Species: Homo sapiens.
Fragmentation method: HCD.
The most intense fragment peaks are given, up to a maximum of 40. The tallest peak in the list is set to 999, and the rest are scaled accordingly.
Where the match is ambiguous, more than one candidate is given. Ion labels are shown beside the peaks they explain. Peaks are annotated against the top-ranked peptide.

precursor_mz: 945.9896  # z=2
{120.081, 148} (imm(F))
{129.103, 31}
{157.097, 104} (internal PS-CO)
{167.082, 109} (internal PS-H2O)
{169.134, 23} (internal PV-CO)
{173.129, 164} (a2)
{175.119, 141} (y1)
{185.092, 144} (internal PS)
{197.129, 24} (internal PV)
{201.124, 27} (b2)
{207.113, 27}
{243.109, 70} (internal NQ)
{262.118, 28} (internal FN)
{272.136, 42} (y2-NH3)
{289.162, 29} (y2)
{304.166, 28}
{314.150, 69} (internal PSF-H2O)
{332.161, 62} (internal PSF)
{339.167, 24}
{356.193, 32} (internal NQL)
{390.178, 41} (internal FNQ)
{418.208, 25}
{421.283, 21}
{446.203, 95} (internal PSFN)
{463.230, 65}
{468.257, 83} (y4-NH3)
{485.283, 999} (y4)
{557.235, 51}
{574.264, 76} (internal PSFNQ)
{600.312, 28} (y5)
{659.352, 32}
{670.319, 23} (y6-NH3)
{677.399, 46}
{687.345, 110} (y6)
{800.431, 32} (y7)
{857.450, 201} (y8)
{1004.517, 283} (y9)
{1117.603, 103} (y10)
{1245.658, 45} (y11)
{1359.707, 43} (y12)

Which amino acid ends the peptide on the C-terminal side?
Residue: arginine (R).

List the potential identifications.
* SLPSFNQLFGLSDPVNR: near certain

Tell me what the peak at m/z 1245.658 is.
At m/z 1245.658 the ion is y11, which denotes the last 11 residues (QLFGLSDPVNR), charge 1+.

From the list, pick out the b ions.
b2.